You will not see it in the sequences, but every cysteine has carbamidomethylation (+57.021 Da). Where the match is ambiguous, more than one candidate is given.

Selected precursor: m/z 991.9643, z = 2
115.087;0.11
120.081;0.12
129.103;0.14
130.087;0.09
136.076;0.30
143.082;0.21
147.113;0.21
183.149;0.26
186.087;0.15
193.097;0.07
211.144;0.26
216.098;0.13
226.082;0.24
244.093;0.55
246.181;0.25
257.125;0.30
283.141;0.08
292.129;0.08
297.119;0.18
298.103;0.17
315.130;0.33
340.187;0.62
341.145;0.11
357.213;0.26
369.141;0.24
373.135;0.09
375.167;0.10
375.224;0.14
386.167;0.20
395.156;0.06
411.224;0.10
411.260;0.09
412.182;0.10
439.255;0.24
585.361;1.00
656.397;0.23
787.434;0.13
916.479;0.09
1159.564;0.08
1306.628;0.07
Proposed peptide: AANEAGYFNEEMAPIEVK, confident
Modified residues: none | Molecular formula: C87H131N21O30S | Monoisotopic mass: 1981.9091 Da | Precursor mass error: +2.5 ppm | Explained intensity: 90% | Bonds covered: 12 of 17 | Stretches of unproven order: A5-Y7, N9-E10, P14-I15
Annotated peaks:
115.087;0.11 "a2"
120.081;0.12 "imm(F)"
129.103;0.14 "y1-H2O"
130.087;0.09 "y1-NH3"
136.076;0.30 "imm(Y)"
143.082;0.21 "b2"
147.113;0.21 "y1"
183.149;0.26 "internal PI-CO"
186.087;0.15 "internal AN"
193.097;0.07 "?"
211.144;0.26 "internal PI"
216.098;0.13 "internal NE-CO"
226.082;0.24 "internal NE-H2O"
244.093;0.55 "internal NE"
246.181;0.25 "y2"
257.125;0.30 "b3"
283.141;0.08 "?"
292.129;0.08 "internal AGY"
297.119;0.18 "internal ANE-H2O"
298.103;0.17 "?"
315.130;0.33 "internal ANE"
340.187;0.62 "internal PIE"
341.145;0.11 "?"
357.213;0.26 "y3-H2O"
369.141;0.24 "b4-NH3"
373.135;0.09 "internal NEE"
375.167;0.10 "?"
375.224;0.14 "y3"
386.167;0.20 "b4"
395.156;0.06 "?"
411.224;0.10 "internal APIE"
411.260;0.09 "?"
412.182;0.10 "?"
439.255;0.24 "internal PIEV"
585.361;1.00 "y5"
656.397;0.23 "y6"
787.434;0.13 "y7"
916.479;0.09 "y8"
1159.564;0.08 "y10"
1306.628;0.07 "y11"

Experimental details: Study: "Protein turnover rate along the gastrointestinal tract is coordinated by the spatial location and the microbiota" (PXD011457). Species sampled: Mus musculus. Epithelial cells were lysed in boiling SDS buffer, digested with LysC by FASP and fractionated by SAX into pH fractions. Mucus samples were prepared by FASP with guanidinium chloride. Analysis was by nanoLC-MS/MS on a Q Exactive. The data were collected using HCD fragmentation.